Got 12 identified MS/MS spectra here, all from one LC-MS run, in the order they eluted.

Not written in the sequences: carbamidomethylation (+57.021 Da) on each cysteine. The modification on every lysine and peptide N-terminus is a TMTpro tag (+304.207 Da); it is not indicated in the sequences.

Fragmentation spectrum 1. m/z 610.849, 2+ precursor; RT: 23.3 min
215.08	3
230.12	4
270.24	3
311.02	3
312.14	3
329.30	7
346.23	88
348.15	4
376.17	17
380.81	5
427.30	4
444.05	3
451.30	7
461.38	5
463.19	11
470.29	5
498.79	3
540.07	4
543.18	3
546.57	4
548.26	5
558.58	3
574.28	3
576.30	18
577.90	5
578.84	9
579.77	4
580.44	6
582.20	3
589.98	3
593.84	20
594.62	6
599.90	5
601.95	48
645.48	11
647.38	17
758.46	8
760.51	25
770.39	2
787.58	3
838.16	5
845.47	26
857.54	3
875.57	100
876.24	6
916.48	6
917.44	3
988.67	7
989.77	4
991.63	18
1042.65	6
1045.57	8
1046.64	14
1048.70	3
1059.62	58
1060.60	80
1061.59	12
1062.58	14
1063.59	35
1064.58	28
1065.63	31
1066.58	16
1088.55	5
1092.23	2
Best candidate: ASIAIDNGR, 0.99
Calculated mass: 1219.6845 Da | Bond coverage: 7 of 8 | From protein: Zinc finger CCHC-type and RNA-binding motif-containing protein 1 (ZCRB1, Q8TBF4) | Residues the ladder does not order: N7-G8
Ions assigned:
  215.08 y2-NH3
  346.23 y3
  376.17 b1
  463.19 b2
  574.28 y5
  576.30 b3
  601.95 parent-H2O(2+)
  645.48 y6
  647.38 b4
  758.46 y7
  760.51 b5
  845.47 y8
  857.54 b6-H2O
  875.57 b6
  1046.64 b8

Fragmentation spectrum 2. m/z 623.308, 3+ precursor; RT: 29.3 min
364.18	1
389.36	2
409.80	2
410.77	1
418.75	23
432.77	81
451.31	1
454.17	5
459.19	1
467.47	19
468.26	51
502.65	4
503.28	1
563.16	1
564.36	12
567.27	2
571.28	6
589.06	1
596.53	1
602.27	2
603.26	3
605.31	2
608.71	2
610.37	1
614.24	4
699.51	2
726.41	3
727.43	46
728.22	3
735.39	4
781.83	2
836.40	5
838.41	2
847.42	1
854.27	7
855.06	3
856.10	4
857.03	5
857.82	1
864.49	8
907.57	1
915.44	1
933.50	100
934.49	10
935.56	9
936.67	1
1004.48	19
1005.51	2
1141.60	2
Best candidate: QMYHAPTDCATIR, 0.99
Calculated mass: 1866.9041 Da | Bond coverage: 6 of 12 | From protein: E3 ubiquitin-protein ligase ARIH2 (ARIH2, O95376) | Residues the ladder does not order: Q1-M2, D8-R13
Ions assigned:
  418.75 y7(2+)
  432.77 b4(2+)
  467.47 y8(2+)
  468.26 b5(2+)
  502.65 y9(2+)
  564.36 b2
  571.28 y10(2+)
  602.27 y5-H2O
  603.26 y5-NH3
  699.51 a3
  727.43 b3
  735.39 y6
  836.40 y7
  864.49 b4
  933.50 y8
  934.49 y8 13C
  1004.48 y9
  1005.51 y9 13C
  1141.60 y10

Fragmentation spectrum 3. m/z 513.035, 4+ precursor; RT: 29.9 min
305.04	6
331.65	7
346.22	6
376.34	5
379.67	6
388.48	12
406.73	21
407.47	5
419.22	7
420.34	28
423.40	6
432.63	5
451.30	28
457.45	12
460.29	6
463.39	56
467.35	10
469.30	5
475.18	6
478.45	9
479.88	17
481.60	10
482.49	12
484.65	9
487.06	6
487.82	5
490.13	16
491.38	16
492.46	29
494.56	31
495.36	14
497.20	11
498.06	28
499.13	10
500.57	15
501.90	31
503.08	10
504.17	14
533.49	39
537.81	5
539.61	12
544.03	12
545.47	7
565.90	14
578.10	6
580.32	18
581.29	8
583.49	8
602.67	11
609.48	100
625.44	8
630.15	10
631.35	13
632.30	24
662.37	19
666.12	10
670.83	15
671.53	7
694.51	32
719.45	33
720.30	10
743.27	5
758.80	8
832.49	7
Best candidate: DLEGLSQRHEEK, 0.99
Calculated mass: 2048.1148 Da | Bond coverage: 11 of 11 | From protein: Myosin-9 (MYH9, P35579) | Residues the ladder does not order: none
Ions assigned:
  420.34 b1
  451.30 y1
  460.29 b6(2+)
  463.39 y9(3+)
  501.90 y5(2+)
  533.49 b2
  565.90 y6(2+)
  580.32 y2
  581.29 y2 13C
  602.67 b8(2+)
  609.48 y7(2+)
  662.37 b3
  666.12 y8(2+)
  670.83 b9(2+)
  694.51 y9(2+)
  719.45 b4
  720.30 b4 13C
  832.49 b5

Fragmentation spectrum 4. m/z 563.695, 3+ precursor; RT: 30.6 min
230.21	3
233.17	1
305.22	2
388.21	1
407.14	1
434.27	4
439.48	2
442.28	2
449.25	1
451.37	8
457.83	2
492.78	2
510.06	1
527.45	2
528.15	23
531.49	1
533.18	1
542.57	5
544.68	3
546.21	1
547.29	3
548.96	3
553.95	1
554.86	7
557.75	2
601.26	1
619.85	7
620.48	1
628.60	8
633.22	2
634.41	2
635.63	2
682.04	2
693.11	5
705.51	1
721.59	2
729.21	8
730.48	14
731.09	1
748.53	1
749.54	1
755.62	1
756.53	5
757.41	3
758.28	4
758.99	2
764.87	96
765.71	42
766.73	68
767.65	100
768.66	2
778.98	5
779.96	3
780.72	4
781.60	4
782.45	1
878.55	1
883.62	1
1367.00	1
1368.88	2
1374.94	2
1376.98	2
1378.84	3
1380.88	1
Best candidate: ELSATKK, 0.90
Calculated mass: 1688.0654 Da | Bond coverage: 6 of 6 | From protein: Huntingtin (HTT, P42858) | Residues the ladder does not order: none
Ions assigned:
  442.28 y2(2+)
  451.37 y1
  492.78 y3(2+)
  528.15 y4(2+)
  547.29 b2
  628.60 y6(2+)
  634.41 b3

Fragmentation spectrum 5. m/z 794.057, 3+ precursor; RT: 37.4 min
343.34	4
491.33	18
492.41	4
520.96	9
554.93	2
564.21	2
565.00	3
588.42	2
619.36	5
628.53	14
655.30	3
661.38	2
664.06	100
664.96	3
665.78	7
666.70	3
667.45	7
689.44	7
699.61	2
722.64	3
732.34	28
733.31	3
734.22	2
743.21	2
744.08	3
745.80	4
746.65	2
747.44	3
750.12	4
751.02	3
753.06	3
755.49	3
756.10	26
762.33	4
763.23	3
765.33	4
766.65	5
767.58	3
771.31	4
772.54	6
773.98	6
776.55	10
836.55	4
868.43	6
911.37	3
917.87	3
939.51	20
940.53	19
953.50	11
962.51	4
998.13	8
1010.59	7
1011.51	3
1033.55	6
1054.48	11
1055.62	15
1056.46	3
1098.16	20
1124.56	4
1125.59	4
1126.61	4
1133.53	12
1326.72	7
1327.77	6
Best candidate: ADPPPEESQAPQAQTAAAEAP, 0.90
Calculated mass: 2379.1515 Da | Bond coverage: 8 of 20 | From protein: Protein Wiz (WIZ, O95785) | Residues the ladder does not order: A1-D2, P4-E6, S8-Q9, P11-Q12, A13-A20
Ions assigned:
  491.33 b2
  492.41 b2 13C
  520.96 b7(2+)
  588.42 b3
  628.53 b9(2+)
  664.06 b10(2+)
  667.45 b4-H2O
  776.55 b12(2+)
  911.37 b6
  939.51 y10-H2O
  1054.48 y11
  1125.59 y12
  1133.53 b20(2+)
  1326.72 b10
  1327.77 b10 13C

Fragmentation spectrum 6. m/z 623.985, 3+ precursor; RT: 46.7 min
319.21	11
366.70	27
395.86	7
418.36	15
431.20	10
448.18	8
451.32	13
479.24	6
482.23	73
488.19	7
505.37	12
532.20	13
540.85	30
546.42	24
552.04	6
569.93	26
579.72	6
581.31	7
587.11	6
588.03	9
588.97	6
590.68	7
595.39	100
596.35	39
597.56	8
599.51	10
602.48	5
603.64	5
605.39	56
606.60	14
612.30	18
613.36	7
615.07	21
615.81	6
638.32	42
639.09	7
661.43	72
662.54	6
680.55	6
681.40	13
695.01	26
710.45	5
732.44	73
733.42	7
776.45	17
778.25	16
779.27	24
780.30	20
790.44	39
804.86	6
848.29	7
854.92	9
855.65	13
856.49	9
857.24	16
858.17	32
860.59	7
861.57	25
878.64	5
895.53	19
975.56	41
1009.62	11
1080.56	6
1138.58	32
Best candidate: LQDEANYHLYGSR, 0.99
Calculated mass: 1868.9342 Da | Bond coverage: 11 of 12 | From protein: Receptor-interacting serine/threonine-protein kinase 1 (RIPK1, Q13546) | Residues the ladder does not order: S12-R13
Ions assigned:
  319.21 y3
  366.70 y6(2+)
  418.36 b1
  448.18 y7(2+)
  482.23 y4
  505.37 y8(2+)
  540.85 y9(2+)
  546.42 b2
  569.93 b7(2+)
  595.39 y5
  596.35 y5 13C
  605.39 y10(2+)
  638.32 b8(2+)
  661.43 b3
  662.54 b3 13C
  695.01 b9(2+)
  732.44 y6
  733.42 y6 13C
  776.45 b10(2+)
  790.44 b4
  804.86 b11(2+)
  861.57 b5
  895.53 y7
  975.56 b6
  1009.62 y8
  1080.56 y9
  1138.58 b7

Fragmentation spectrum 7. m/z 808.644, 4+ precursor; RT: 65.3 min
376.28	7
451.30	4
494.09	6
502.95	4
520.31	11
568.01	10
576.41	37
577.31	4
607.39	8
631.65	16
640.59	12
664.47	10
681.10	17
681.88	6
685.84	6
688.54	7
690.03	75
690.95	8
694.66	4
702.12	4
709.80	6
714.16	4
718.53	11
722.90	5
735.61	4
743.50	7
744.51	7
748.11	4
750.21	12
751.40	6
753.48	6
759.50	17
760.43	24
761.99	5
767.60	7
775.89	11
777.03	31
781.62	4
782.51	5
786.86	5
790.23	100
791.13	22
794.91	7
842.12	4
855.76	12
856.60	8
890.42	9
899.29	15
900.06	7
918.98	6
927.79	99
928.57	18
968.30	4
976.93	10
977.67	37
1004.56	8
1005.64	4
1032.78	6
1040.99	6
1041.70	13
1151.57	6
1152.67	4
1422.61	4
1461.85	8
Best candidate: SGASGPENFQVGSMPPAQQQITSGQMHR, 0.90
Calculated mass: 3230.5522 Da | Bond coverage: 11 of 27 | From protein: Talin-1 (TLN1, Q9Y490) | Residues the ladder does not order: S1-A3, P6-E7, P15-R28
Ions assigned:
  520.31 b3
  576.41 b9(2+)
  607.39 b4
  640.59 b10(2+)
  664.47 b5
  690.03 b11(2+)
  718.53 b12(2+)
  790.23 y14(2+)
  855.76 y15(2+)
  890.42 b7
  899.29 y16(2+)
  927.79 y17(2+)
  976.93 y18(2+)
  1004.56 b8
  1005.64 b8 13C
  1040.99 y19(2+)
  1151.57 b9
  1152.67 b9 13C

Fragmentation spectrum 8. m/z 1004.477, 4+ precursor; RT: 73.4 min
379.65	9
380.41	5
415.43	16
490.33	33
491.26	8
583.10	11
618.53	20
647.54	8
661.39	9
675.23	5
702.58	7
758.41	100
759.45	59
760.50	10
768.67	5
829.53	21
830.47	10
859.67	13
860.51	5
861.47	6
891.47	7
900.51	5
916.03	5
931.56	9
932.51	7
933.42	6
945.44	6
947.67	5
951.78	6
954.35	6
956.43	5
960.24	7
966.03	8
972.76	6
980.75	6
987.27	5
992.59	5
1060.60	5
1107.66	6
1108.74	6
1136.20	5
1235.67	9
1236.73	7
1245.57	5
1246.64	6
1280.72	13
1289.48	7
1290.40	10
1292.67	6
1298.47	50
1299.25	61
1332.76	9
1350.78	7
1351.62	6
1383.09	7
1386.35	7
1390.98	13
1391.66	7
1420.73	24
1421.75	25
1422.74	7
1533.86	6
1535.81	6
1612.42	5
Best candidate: GQPGNAYDGAGQPSAAYLSM[+15.9949]SQGAVANANSTPPPYER, 0.90
Calculated mass: 4013.8775 Da | Bond coverage: 12 of 36 | From protein: RNA-binding protein 14 (RBM14, Q96PK6) | Residues the ladder does not order: G1-Q2, P3-A6, P13-A26, N27-A28, N29-S30, T31-P32, P33-R37
Ions assigned:
  379.65 y6(2+) or b5(2+)
  415.43 b6(2+)
  490.33 b2
  491.26 b2 13C
  583.10 b9(2+)
  618.53 b10(2+)
  661.39 y5
  758.41 y6 or b5
  829.53 b6
  830.47 b6 13C
  859.67 y7
  860.51 y7 13C
  992.59 b7
  1060.60 y9
  1107.66 b8
  1235.67 b10
  1245.57 y11
  1292.67 b11
  1298.47 y25(2+)
  1390.98 y27(2+)
  1420.73 b12
  1421.75 b12 13C

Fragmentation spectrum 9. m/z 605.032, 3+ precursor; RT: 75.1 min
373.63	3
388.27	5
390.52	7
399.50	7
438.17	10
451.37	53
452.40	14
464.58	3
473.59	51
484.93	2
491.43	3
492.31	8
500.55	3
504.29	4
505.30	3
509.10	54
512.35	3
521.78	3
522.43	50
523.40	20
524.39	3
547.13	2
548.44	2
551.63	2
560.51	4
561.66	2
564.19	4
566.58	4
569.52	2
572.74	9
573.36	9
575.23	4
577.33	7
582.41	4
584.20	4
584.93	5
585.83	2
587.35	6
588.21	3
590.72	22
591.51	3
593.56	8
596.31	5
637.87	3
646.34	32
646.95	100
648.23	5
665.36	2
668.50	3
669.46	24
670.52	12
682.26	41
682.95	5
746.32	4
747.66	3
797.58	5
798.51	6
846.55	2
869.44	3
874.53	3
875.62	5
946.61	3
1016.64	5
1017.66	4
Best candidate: TLQVQAAQFAK, 0.99
Calculated mass: 1812.0755 Da | Bond coverage: 6 of 10 | From protein: Biogenesis of lysosome-related organelles complex 1 subunit 1 (BLOC1S1, P78537) | Residues the ladder does not order: T1-Q5
Ions assigned:
  438.17 b5(2+)
  451.37 y1
  452.40 y1 13C
  473.59 b6(2+)
  509.10 b7(2+)
  522.43 y2
  523.40 y2 13C
  572.74 b8(2+)
  646.34 b9(2+)
  669.46 y3
  670.52 y3 13C
  682.26 b10(2+)
  797.58 y4
  874.53 b5
  1016.64 b7

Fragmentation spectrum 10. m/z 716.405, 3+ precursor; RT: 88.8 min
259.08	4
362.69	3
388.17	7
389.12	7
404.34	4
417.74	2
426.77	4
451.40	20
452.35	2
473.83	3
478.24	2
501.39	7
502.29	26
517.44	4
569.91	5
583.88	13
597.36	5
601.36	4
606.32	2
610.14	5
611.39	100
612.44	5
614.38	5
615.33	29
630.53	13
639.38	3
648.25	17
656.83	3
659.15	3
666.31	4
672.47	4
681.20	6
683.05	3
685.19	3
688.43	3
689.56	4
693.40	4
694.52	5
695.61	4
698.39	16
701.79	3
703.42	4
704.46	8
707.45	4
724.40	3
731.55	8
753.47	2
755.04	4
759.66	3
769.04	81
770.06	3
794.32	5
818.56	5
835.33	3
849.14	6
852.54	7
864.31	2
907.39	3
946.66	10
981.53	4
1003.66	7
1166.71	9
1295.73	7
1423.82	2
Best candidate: VLITSQGYEQICK, 0.99
Calculated mass: 2146.1953 Da | Bond coverage: 12 of 12 | From protein: Mediator of RNA polymerase II transcription subunit 17 (MED17, Q9NVC6) | Residues the ladder does not order: none
Ions assigned:
  404.34 b1
  426.77 y4(2+)
  451.40 y1
  452.35 y1 13C
  473.83 b6(2+)
  502.29 b7(2+)
  517.44 b2
  583.88 b8(2+)
  601.36 y7(2+)
  611.39 y2
  630.53 b3
  639.38 b9-H2O(2+)
  648.25 b9(2+)
  707.45 y3-NH3
  724.40 y3
  731.55 b4
  759.66 y10(2+)
  769.04 b11(2+)
  818.56 b5
  849.14 b12(2+)
  852.54 y4
  946.66 b6
  981.53 y5
  1003.66 b7
  1166.71 b8
  1295.73 b9
  1423.82 b10

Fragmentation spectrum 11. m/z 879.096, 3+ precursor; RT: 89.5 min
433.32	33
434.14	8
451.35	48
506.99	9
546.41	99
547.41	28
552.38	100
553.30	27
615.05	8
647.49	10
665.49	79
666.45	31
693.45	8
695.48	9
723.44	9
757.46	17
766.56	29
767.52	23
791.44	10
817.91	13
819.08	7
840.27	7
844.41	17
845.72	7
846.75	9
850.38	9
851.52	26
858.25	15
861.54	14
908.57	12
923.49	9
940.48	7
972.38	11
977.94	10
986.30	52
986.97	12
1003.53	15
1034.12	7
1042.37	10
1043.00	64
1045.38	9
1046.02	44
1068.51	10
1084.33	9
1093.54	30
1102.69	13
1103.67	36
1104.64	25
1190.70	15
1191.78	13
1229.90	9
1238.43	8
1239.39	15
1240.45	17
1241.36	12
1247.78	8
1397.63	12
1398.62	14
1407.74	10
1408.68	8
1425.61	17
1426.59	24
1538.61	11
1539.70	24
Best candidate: QIPNSCVSGCCCGWLTK, 0.99
Calculated mass: 2634.2672 Da | Bond coverage: 14 of 16 | From protein: DDB1- and CUL4-associated factor 16 (DCAF16, Q9NXF7) | Residues the ladder does not order: P3-N4, C6-V7
Ions assigned:
  433.32 b1
  434.14 b1 13C
  451.35 y1
  546.41 b2
  547.41 b2 13C
  552.38 y2
  553.30 y2 13C
  615.05 y7(2+)
  647.49 y3-H2O
  665.49 y3
  666.45 y3 13C
  723.44 y9(2+)
  757.46 b4
  844.41 b5
  851.52 y4
  908.57 y5
  986.30 b14(2+)
  1042.37 b15(2+)
  1045.38 y15(2+)
  1068.51 y6
  1103.67 b7
  1104.64 b7 13C
  1190.70 b8
  1191.78 b8 13C
  1247.78 b9
  1407.74 b10
  1408.68 b10 13C

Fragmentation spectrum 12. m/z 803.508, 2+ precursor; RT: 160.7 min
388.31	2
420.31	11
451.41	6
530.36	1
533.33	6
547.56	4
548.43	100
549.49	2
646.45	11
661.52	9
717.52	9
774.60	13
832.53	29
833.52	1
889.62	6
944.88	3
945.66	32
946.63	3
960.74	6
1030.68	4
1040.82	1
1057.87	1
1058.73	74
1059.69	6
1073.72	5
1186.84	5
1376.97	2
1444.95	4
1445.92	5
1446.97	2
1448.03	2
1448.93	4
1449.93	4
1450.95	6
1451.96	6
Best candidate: DILADLIPK, 0.99
Calculated mass: 1604.9998 Da | Bond coverage: 8 of 8 | From protein: Citrate synthase, mitochondrial (CS, O75390) | Residues the ladder does not order: none
Ions assigned:
  420.31 b1
  451.41 y1
  530.36 y2-H2O
  533.33 b2
  548.43 y2
  549.49 y2 13C
  646.45 b3
  661.52 y3
  717.52 b4
  774.60 y4
  832.53 b5
  833.52 b5 13C
  889.62 y5
  945.66 b6
  946.63 b6 13C
  960.74 y6
  1030.68 a7
  1058.73 b7
  1059.69 b7 13C
  1073.72 y7
  1186.84 y8

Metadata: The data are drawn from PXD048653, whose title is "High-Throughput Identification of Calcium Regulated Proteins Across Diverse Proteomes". Sample origin: Homo sapiens. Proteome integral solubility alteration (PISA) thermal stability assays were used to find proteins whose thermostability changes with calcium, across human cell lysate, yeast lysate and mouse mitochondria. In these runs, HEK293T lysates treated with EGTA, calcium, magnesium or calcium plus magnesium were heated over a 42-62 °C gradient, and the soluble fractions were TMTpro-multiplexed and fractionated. Peptides were produced with trypsin as the protease. Spectra were recorded on Orbitrap Eclipse using CID fragmentation. The fragment scans are low resolution (about ±0.5 m/z).